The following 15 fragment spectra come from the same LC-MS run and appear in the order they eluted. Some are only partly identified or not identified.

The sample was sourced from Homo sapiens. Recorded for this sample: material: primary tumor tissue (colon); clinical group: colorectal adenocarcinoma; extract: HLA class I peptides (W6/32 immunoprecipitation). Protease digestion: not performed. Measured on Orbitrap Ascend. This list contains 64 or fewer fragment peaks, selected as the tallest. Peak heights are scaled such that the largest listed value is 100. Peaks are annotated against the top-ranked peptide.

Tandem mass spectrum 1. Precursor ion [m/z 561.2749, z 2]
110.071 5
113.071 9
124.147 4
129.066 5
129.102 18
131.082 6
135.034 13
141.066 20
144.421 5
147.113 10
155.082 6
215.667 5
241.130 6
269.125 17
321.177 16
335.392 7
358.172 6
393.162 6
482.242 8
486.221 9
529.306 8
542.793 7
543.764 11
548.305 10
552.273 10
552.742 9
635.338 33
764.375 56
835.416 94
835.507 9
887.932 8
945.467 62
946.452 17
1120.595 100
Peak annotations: y1-H2O 129.10, a2 131.08, b2-H2O 141.07, y1 147.11, b3-H2O 269.13, y3 321.18, b4 358.17, y9^2 482.24, y5 548.31, p-H2O^2 552.27, y6 635.34, y7 764.38, y8 835.42, y9-H2O 945.47, y9-NH3 946.45
Top hit: GTQAESNLSSK (near certain)
Modifications: none | Monoisotopic mass: 1120.5360 Da | Mass error: -0.7 ppm | Bonds covered: 7 of 10 | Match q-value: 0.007

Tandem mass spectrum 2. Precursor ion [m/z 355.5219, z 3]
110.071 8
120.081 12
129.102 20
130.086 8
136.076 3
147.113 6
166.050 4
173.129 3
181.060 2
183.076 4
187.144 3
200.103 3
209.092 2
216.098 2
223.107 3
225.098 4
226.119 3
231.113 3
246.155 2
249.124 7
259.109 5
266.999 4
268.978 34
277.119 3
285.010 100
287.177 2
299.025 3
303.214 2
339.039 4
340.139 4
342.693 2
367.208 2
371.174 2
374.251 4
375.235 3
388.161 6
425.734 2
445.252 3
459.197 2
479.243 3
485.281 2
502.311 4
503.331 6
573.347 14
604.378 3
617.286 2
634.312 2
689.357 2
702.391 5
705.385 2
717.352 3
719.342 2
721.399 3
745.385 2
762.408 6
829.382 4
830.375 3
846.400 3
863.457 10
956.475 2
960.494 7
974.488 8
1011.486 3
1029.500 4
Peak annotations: immonium F 120.08, y1-H2O 129.10, y1-NH3 130.09, y1 147.11, b2 216.10, y5^2 287.18, y2 303.21, y6-H2O^2 342.69, y3 374.25, y4-NH3 485.28, y4 502.31, y5 573.35, y6 702.39, y8-NH3 960.49
Top hit: SQFEAQARK (near certain)
Modifications: none | Monoisotopic mass: 1063.5411 Da | Mass error: +2.6 ppm | Bonds covered: 7 of 8 | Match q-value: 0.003
Probable co-eluting peptide: HSYATSIRK (3+), giving b2 225.10, b3 388.16, b4 459.20, y4 503.33, y5 604.38

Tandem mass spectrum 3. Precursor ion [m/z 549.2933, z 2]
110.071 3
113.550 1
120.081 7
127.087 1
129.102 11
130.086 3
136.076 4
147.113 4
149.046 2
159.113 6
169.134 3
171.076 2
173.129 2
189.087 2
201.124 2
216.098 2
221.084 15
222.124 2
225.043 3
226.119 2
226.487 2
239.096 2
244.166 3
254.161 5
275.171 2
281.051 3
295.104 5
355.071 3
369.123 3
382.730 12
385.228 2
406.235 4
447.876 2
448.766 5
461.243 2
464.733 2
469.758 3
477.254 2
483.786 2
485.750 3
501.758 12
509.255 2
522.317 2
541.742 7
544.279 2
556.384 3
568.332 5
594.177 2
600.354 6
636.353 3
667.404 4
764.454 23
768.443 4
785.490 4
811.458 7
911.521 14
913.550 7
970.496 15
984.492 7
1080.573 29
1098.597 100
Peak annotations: none made
Top hit: unassigned

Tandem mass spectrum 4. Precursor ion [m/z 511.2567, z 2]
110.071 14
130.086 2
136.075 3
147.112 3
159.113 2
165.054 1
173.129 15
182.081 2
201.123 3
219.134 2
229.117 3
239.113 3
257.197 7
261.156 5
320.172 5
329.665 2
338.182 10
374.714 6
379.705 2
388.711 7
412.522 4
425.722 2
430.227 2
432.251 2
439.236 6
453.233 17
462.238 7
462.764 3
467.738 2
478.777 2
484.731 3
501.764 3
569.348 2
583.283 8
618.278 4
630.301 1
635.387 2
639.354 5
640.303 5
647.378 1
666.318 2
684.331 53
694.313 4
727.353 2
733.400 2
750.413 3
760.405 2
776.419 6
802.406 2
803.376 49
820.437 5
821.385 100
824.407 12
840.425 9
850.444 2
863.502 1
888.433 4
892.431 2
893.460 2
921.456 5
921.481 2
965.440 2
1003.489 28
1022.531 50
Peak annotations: immonium H 110.07, immonium Y 136.08, a2 173.13, y1 182.08, b2 201.12, internal HT 239.11, b3-H2O 320.17, b3 338.18, b4 439.24, y8^2 467.74, y5 583.28, y6-H2O 666.32, y6 684.33, y7-H2O 803.38, y7 821.39, b8 840.43
Top hit: SLHTSRSAY (very likely)
Modifications: none | Monoisotopic mass: 1020.4989 Da | Mass error: -0.0 ppm | Bonds covered: 5 of 8 | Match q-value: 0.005

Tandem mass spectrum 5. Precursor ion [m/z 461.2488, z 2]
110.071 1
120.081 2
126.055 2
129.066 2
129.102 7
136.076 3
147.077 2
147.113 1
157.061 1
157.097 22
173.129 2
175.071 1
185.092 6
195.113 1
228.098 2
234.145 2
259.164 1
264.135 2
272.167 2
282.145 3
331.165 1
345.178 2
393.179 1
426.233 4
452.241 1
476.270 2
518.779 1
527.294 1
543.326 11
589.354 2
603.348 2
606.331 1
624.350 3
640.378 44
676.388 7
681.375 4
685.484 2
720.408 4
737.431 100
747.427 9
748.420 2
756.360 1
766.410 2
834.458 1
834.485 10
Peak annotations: y1-H2O 129.10, a2 147.08, y1 147.11, b2-H2O 157.06, b2 175.07, b3-H2O 228.10, y2 234.15, y3-H2O 345.18, p-H2O^2 452.24, y4 476.27, y5 589.35, y6 676.39, y7 747.43, y8 834.46
Top hit: SSASILESK (very likely)
Modifications: none | Monoisotopic mass: 920.4815 Da | Mass error: +1.7 ppm | Bonds covered: 7 of 8 | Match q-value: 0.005

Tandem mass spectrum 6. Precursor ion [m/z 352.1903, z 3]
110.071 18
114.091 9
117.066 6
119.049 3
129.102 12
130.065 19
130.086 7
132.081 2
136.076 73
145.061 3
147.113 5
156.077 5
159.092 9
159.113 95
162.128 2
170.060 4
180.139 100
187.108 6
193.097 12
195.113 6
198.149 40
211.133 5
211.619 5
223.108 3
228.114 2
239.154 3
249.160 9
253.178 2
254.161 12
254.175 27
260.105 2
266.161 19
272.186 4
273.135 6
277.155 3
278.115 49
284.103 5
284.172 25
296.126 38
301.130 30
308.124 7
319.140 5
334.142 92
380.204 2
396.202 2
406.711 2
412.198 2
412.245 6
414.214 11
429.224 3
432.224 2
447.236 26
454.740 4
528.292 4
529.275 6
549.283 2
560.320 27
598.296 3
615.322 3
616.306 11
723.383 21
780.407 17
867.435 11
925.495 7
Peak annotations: none made
Top hit: no peptide assigned
Seems to contain ions of: SVSGYIYHK (3+), giving y1 147.11, b2 187.11, y2 284.17, y3 447.24, y4 560.32, y5 723.38, y6 780.41, y7 867.44

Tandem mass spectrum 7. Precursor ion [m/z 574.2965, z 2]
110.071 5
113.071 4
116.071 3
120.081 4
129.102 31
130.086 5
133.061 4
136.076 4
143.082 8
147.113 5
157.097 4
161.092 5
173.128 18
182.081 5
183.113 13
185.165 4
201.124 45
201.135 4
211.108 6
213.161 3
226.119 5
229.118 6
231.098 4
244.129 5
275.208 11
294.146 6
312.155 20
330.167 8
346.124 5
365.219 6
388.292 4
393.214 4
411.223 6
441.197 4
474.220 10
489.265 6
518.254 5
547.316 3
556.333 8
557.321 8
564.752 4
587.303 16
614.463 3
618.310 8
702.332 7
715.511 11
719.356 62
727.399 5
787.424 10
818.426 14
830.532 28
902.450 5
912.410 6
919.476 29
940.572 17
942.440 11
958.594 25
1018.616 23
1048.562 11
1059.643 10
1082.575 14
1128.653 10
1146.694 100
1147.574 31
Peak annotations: y1 133.06, a2 201.12, b2-H2O 211.11, b2 229.12, b3-H2O 312.16, b3 330.17, internal TED 346.12, b4-H2O 411.22, internal TEDK 474.22, y4 489.27, y5 618.31, y6-NH3 702.33, y6 719.36, y7 818.43, b8 902.45, y8 919.48
Top hit: EVTVTEDKIN (near certain)
Modifications: none | Monoisotopic mass: 1146.5768 Da | Mass error: +1.4 ppm | Bonds covered: 7 of 9 | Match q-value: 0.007
Probable co-eluting peptide: STQDTLLIKK (2+), giving y1 147.11, y2 275.21, y3 388.29, y5 614.46, y6 715.51, y7 830.53, y8 958.59, y9 1059.64

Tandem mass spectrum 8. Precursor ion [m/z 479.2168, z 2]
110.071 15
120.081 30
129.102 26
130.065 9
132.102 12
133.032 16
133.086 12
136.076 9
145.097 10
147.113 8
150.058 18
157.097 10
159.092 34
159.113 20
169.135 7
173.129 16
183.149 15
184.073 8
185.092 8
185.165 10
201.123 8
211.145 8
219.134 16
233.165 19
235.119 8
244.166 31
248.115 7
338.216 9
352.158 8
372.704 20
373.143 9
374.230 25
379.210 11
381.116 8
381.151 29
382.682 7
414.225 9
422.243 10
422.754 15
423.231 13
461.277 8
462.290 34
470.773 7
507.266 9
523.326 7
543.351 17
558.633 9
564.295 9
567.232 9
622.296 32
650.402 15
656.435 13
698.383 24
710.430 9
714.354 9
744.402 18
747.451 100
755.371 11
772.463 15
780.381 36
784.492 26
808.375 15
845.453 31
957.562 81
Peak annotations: immonium H 110.07, a2 129.10, y1 150.06, b2 157.10, immonium W 159.09, b6 507.27, b7 622.30, a8 780.38, b8 808.38
Top hit: GVHGGVDWM (likely)

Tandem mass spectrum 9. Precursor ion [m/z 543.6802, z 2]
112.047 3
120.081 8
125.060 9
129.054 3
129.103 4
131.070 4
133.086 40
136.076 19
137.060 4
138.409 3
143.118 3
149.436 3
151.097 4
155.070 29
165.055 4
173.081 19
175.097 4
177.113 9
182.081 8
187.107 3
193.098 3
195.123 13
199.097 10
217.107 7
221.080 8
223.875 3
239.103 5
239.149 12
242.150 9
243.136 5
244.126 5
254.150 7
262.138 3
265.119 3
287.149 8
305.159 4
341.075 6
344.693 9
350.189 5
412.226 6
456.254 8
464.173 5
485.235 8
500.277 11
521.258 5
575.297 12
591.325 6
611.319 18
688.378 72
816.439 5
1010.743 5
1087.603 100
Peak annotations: immonium F 120.08, immonium Y 136.08, y1 182.08, y2 239.10, b2 265.12
Top hit: YTCDCFDGY (toss-up)

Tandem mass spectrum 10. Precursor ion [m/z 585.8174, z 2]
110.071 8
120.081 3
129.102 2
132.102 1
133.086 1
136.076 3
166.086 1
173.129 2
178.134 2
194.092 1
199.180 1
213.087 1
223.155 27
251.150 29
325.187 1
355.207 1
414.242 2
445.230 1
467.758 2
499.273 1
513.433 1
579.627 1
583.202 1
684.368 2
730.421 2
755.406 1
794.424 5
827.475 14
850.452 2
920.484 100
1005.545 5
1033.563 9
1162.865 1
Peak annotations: none made
Top hit: none found

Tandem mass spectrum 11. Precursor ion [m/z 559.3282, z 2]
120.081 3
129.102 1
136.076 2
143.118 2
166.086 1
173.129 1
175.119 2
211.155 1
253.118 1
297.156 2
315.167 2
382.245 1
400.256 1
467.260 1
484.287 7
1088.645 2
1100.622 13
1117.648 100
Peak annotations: immonium F 120.08, y1 175.12, b4-NH3 467.26, b4 484.29, p 1117.65
Top hit: RVLDVGFVGR (toss-up)

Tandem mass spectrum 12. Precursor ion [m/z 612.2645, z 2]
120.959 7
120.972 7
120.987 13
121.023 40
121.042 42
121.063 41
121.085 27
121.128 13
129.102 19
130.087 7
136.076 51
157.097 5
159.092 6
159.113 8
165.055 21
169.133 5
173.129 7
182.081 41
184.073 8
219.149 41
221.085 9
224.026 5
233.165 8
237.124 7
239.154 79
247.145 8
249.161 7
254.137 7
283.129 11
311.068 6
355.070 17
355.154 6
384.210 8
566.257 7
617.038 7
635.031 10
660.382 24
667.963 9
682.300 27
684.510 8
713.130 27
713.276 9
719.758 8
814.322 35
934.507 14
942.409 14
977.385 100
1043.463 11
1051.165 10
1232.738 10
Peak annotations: none made
Top hit: none found

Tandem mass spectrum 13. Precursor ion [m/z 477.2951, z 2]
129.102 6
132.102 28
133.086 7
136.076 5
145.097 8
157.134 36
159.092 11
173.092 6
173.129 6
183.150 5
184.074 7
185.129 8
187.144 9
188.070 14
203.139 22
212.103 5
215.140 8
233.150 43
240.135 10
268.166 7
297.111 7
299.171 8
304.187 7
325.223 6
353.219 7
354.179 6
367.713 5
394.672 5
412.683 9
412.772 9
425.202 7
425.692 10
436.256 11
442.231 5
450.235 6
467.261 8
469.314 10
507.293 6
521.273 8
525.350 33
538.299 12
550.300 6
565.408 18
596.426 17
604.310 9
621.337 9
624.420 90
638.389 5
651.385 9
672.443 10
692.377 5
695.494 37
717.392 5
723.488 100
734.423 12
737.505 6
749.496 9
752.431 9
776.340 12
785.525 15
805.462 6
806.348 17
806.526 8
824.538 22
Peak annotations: none made
Top hit: unidentified

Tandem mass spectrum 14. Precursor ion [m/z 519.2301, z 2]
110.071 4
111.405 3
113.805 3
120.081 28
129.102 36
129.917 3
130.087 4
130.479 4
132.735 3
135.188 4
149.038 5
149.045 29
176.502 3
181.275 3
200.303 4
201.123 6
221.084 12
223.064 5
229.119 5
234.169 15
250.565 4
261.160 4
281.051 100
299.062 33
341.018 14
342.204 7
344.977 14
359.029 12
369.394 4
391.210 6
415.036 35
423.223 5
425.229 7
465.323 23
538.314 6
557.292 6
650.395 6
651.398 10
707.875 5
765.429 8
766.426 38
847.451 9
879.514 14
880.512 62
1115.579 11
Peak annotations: none made
Top hit: unassigned

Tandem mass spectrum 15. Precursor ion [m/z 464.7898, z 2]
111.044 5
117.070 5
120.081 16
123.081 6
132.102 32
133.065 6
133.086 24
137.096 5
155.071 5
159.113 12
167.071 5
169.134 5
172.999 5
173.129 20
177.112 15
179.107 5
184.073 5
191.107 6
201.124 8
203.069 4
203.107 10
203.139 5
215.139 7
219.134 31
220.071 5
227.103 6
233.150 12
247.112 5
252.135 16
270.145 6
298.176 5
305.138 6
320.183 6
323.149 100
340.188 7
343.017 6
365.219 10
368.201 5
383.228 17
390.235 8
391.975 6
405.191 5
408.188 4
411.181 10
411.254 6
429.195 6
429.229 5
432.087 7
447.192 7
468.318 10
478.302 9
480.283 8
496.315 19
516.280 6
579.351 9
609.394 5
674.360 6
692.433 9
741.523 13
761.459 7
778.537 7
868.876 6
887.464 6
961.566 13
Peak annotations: y1 132.10, y2-H2O 201.12, y2 219.13, internal PAT-H2O 252.14, internal PAT 270.15, y3 320.18, b4-H2O 365.22, b4 383.23, a5 468.32, b5-H2O 478.30, b5 496.32, b6 609.39, b7-H2O 692.43
Top hit: LPATILTSL (very likely)
Modifications: none | Monoisotopic mass: 927.5641 Da | Mass error: +1.0 ppm | Bonds covered: 5 of 8 | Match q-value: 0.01